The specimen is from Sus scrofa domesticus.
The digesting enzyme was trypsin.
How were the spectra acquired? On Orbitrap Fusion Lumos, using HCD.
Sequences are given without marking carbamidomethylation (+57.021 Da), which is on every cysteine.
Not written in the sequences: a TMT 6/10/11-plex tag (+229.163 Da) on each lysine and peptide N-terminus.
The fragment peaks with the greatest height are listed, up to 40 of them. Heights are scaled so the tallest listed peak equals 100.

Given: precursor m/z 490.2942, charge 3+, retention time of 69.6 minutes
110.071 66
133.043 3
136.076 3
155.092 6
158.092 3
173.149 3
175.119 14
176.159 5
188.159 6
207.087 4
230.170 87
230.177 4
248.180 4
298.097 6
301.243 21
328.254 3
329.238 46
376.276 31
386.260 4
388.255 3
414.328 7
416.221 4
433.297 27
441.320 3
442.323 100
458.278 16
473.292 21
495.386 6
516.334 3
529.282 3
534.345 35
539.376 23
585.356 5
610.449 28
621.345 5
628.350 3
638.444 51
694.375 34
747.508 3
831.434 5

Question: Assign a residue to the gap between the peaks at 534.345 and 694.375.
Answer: It works out to 160.030, which fits cysteine (C) with carbamidomethylation (residue mass 160.031).

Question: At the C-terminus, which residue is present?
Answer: K = lysine.

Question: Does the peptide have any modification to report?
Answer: The answer is no.

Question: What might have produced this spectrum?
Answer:
1. VLPVHCTGK - 99%

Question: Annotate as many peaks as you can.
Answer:
  442.323 b2
  230.170 intact tag
  110.071 imm H
  638.444 b4
  329.238 b1
  534.345 y3
  694.375 y4
  376.276 y1
  610.449 a4
  433.297 y2
  539.376 b3
  301.243 a1
  414.328 a2
  298.097 internal HC
  831.434 y5
  416.221 y5^2+
  516.334 y3-H2O
  133.043 imm C(cam)
  388.255 b5^2+

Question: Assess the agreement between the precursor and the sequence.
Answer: Compared with the calculated m/z (490.2952), the error amounts to -2.0 ppm.

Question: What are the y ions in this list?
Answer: y1, y2, y3, y4 and y5.